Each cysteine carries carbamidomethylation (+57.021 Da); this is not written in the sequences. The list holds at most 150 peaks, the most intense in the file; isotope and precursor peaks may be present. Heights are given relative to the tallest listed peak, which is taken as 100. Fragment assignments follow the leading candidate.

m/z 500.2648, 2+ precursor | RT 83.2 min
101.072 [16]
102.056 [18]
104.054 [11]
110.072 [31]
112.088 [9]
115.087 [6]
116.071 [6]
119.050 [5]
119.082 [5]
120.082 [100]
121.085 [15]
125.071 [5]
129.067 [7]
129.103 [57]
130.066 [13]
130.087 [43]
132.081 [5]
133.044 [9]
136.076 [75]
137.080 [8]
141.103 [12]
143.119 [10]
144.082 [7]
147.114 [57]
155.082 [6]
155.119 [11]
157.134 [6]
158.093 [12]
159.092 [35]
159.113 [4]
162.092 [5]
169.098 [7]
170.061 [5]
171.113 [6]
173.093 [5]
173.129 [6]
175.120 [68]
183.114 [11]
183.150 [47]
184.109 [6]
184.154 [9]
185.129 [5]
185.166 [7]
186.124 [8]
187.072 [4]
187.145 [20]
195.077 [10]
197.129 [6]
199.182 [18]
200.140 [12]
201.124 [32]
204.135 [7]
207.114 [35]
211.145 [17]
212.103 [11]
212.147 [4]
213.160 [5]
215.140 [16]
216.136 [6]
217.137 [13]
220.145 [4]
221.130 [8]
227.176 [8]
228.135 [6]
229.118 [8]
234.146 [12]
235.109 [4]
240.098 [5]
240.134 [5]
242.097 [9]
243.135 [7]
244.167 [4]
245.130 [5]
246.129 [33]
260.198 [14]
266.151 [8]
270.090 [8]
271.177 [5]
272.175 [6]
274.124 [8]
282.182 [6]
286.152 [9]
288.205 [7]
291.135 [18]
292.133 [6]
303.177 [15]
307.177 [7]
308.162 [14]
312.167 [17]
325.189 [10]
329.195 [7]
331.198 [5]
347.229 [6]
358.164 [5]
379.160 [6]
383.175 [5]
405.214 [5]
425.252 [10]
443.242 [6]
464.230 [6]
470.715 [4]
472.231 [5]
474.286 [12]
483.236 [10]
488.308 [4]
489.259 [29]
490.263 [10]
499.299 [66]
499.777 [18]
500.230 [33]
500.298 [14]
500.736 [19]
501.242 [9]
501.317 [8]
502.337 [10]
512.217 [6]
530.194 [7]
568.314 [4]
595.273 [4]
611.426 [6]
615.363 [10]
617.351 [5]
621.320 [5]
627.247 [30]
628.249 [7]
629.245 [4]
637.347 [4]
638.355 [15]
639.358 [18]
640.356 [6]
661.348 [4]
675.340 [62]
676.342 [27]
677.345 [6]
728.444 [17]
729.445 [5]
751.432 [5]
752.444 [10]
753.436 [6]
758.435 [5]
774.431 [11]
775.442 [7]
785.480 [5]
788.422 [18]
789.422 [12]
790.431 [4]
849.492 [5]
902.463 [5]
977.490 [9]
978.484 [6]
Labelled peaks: y1 +R at 175.120, y2 +Q at 303.177, y3 +W at 489.259, y4 +W at 675.340, y5 +L at 788.422, y6²⁺ +P at 443.242, b2 +NP at 212.103, b3 +L at 325.189, y1-NH3 at 158.093, y2-NH3 at 286.152, y3-NH3 at 472.231, b2-NH3 at 195.077, b3-H2O at 307.177, b3-NH3 at 308.162, a2 at 184.109, Imm-Q at 101.072, Imm-R-NH3 at 112.088, Imm-W at 159.092, y3 isotope at 490.263, y4 isotope at 676.342, y4 2nd isotope at 677.345, y5 isotope at 789.422, y5 2nd isotope at 790.431
Leading candidate: NPLWWQR
Conf.: near certain, 99%
Modified residues: none
Explained intensity: 20%
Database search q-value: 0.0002
Protein match: DUF4536 domain-containing protein (CAALFM_CR03870WA, Q5A030)
Precursor neutral mass: 998.515 Da
Residues the ladder does not order: none

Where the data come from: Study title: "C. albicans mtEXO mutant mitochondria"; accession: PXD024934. Derived from Candida albicans. The sample: material: isolated mitochondria; extract: FASP trypsin digest. The protease here was trypsin. Fragment spectra were generated by HCD and measured on LTQ Orbitrap Elite.